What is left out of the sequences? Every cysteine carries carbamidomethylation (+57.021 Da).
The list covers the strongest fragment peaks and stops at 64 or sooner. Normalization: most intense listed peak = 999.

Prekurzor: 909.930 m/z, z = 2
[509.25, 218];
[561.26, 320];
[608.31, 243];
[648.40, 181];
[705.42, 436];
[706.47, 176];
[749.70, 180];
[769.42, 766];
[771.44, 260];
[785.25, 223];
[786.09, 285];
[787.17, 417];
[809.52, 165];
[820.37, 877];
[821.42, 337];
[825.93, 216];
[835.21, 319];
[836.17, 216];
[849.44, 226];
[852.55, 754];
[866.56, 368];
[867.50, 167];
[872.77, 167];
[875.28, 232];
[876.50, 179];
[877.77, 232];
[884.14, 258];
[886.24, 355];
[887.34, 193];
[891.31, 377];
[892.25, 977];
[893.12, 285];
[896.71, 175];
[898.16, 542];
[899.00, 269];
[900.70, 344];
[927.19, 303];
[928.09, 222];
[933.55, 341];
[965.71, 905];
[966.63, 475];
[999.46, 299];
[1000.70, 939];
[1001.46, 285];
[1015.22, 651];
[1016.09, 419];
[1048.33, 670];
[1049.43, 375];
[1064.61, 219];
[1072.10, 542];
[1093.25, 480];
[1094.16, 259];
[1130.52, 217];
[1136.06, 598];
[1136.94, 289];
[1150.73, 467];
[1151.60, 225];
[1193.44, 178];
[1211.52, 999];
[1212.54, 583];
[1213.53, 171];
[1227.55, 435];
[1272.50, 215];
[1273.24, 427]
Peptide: FVFDVYDIDGSGSIER (99%)
Mods: none; Calculated monoisotopic mass: 1817.8472 Da; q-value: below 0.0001; Order not shown by the fragments: F1-V2, F3-D4, G12-R16
Assignments: 509.25 is b(4); 561.26 is y(5); 608.31 is b(5); 648.40 is y(6); 705.42 is y(7); 706.47 is y(7) M+1; 771.44 is b(6); 787.17 is y(14)^2; 820.37 is y(8); 821.42 is y(8) M+1; 886.24 is b(7); 887.34 is b(7) M+1; 900.70 is prec-H2O^2; 933.55 is y(9); 999.46 is b(8); 1048.33 is y(10); 1049.43 is y(10) M+1; 1193.44 is y(11)-H2O; 1211.52 is y(11); 1212.54 is y(11) M+1

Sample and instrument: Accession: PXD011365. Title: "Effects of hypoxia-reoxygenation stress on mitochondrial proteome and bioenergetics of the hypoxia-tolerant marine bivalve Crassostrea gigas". The sample under study is from Magallana gigas. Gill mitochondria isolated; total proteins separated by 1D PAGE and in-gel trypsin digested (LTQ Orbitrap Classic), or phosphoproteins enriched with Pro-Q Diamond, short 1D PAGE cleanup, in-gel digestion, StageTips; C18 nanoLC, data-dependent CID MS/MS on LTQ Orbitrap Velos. The sample: material: gill mitochondria; extract: phosphoprotein-enriched mitochondrial proteins. The protease here was trypsin. Fragment m/z values are accurate only to about 0.5.